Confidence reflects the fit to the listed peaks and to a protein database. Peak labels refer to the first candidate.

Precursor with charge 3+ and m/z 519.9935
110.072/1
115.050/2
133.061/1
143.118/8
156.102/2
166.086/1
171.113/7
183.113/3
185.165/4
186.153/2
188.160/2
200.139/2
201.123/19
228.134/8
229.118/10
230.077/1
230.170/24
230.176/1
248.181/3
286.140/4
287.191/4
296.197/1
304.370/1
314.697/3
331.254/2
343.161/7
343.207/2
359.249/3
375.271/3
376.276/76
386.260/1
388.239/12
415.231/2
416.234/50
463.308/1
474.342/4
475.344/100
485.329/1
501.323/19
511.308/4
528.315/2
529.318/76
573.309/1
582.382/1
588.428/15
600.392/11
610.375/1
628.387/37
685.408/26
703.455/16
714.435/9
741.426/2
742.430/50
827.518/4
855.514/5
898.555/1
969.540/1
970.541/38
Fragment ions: 376.276 (y1), 475.344 (y2), 588.428 (y3), 703.455 (y4), 287.191 (b1), 416.234 (b2), 529.318 (b3), 628.387 (b4), 685.408 (b5), 742.430 (b6), 855.514 (b7), 970.541 (b8), 359.249 (y1-NH3), 511.308 (b3-H2O), 610.375 (b4-H2O), 388.239 (a2), 501.323 (a3), 600.392 (a4), 714.435 (a6), 827.518 (a7), 115.050 (GG internal), 143.118 (GL-CO internal), 171.113 (GL internal), 201.123 (LD-CO internal), 228.134 (GGL internal), 229.118 (LD internal), 286.140 (GLD internal), 343.161 (GGLD internal), 230.170 (cleaved tag)
Assignment: (tmt)-GELVGGLDIVK(tmt) - 99%
Mods: a TMT 6/10/11-plex tag on the N-terminus and a TMT 6/10/11-plex tag on K11
Calculated mass: 1556.9543 Da
Intensity explained: 92%
Bonds covered: 10 of 10
Protein: Glutaredoxin-3 (GLRX3, O76003)
Observed mass: 1556.959 Da

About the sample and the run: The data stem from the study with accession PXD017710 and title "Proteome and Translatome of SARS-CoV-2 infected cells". Sample from Homo sapiens. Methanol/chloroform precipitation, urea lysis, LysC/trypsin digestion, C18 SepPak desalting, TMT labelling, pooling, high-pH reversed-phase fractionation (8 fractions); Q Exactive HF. Sample conditions: run type: fraction series; material: cells; fraction: 5. The proteins underwent trypsin digestion. Instrument = Q Exactive HF; fragmentation = HCD.